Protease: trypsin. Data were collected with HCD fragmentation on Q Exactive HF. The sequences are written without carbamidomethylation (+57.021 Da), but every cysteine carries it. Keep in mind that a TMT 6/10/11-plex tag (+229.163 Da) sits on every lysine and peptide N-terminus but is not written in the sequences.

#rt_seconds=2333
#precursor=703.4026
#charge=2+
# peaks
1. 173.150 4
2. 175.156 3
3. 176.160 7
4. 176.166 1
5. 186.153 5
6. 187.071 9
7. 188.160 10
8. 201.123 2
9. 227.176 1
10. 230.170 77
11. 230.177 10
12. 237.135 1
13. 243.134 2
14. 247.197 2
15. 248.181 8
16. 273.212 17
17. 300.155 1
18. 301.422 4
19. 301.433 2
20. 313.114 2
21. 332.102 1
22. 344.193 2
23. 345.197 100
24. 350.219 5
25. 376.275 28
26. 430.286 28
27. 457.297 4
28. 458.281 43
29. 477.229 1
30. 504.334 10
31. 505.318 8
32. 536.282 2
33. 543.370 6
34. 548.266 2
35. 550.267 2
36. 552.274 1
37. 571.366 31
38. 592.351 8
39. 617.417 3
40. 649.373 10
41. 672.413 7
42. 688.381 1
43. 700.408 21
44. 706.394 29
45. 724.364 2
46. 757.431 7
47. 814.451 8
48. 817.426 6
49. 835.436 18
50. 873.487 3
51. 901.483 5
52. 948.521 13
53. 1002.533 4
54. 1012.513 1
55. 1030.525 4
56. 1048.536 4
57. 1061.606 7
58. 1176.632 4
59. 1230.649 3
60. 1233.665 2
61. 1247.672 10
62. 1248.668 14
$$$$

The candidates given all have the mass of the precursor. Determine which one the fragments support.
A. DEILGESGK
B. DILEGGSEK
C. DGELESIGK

Chosen: B (DILEGGSEK). b and y ions that find a matching peak: 8 for A, 16 for B and 4 for C.

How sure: 99%
Identified fragments: 376.275 y1, 505.318 y2, 592.351 y3, 649.373 y4, 706.394 y5, 835.436 y6, 948.521 y7, 1061.606 y8, 345.197 b1, 458.281 b2, 571.366 b3, 700.408 b4, 757.431 b5, 814.451 b6, 901.483 b7, 1030.525 b8, 688.381 y5-H2O, 817.426 y6-H2O, 1012.513 b8-H2O, 430.286 a2, 543.370 a3, 672.413 a4, 873.487 a7, 1002.533 a8, 187.071 internal EG, 227.176 internal IL, 243.134 internal LE, 300.155 internal LEG, 230.170 tag ion